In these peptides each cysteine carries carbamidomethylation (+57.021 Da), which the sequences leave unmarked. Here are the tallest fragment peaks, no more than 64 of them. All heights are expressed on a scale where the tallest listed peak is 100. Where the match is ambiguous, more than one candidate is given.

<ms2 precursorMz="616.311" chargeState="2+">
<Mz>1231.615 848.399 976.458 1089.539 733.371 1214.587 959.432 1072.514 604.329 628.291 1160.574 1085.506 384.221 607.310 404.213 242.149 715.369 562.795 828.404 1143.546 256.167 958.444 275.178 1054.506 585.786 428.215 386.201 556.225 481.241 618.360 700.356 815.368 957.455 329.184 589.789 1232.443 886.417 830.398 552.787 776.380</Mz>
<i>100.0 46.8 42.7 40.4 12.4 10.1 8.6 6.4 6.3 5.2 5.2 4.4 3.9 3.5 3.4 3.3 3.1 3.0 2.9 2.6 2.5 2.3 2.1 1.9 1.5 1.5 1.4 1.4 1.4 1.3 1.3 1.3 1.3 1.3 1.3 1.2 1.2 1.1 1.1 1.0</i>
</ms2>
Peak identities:
ion	m/z
y3+	404.213
y4+	604.329
y5+	733.371
y6+	848.399
y7+	976.458
y8+	1089.539
y9+	1160.574
b3+	256.167
b4+	384.221
b6+	628.291
b7+	828.404
b8+	957.455
b9+	1085.506
y3-H2O+	386.201
y5-H2O+	715.369
y6-H2O+	830.398
y7-H2O+	958.444
y7-NH3+	959.432
y8-NH3+	1072.514
y9-NH3+	1143.546
b5-H2O+	481.241
parent-H2O++	607.310
parent+	1231.615
internal LQ	242.149
internal ALQD	428.215
Proposed sequence: AALQDEK[Lactyl]EQK, 0.90
PTMs: lactylation on K7; Elemental formula: C51H86N14O21; Matched intensity: 91%; Cleavages seen: 9 of 9; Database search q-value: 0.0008; Taxon: Mus musculus; Residues whose order the peaks leave open: none

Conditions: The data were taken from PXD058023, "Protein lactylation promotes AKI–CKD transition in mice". The biological material was derived from Mus musculus. Sample details: material: kidney. Enzyme: trypsin. The experiment used timsTOF Pro as its mass spectrometer. The peak lists were processed by MaxQuant, which moves fragments of known charge to their 1+ m/z.